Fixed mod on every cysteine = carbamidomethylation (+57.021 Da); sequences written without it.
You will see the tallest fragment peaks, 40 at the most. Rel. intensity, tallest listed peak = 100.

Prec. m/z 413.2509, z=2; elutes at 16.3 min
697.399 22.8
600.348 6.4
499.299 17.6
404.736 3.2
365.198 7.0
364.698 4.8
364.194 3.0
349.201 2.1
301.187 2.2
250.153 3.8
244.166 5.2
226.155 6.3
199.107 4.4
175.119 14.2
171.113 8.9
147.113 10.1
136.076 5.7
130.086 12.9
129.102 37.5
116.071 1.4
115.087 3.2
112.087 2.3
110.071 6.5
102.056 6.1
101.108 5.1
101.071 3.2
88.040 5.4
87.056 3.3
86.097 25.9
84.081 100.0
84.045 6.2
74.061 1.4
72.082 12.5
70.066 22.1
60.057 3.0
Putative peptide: KPTPVQR (strong)
PTMs: none | Chemical formula: C36H64N12O10 | Monoisotopic mass: 824.4868 Da | Intensity explained: 59% | Bond coverage: 4 of 6 | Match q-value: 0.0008 | Protein match: Probable eukaryotic initiation factor 4A (LMXM_34_3100, E9B6I9) | Location: 496-502 | Organism: Leishmania mexicana | Measured neutral mass: 824.487 Da | Order taken from the database: P4-Q6
Annotation: 70.066 Imm-P; 72.082 Imm-V; 74.061 Imm-T; 84.045 Imm-Q-NH3; 84.081 Imm-K-NH3; 101.071 Imm-Q; 101.108 a_1; 112.087 Imm-R-NH3; 175.119 y_1; 226.155 b_2; 250.153 y_4++; 349.201 y_6++; 404.736 parent-NH3++; 499.299 y_4; 600.348 y_5; 697.399 y_6

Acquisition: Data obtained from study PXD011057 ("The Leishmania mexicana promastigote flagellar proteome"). Sample from Leishmania mexicana MHOM/GT/2001/U1103. The study defines the protein composition of the Leishmania mexicana promastigote flagellum. Promastigotes were deflagellated by calcium shock and mechanical shearing; isolated flagella and deflagellated cell bodies were each split into detergent-soluble and detergent-insoluble fractions, and the four fractions were compared by label-free spectral index quantitation (SINQ) to find proteins enriched in each. Recorded for this sample: run type: fraction series; time: promastigote stage; material: deflagellated cell bodies; extract: detergent-soluble (1% octylglucoside supernatant); fraction: gel slice 3. For digestion, trypsin was used. MS used: Q Exactive.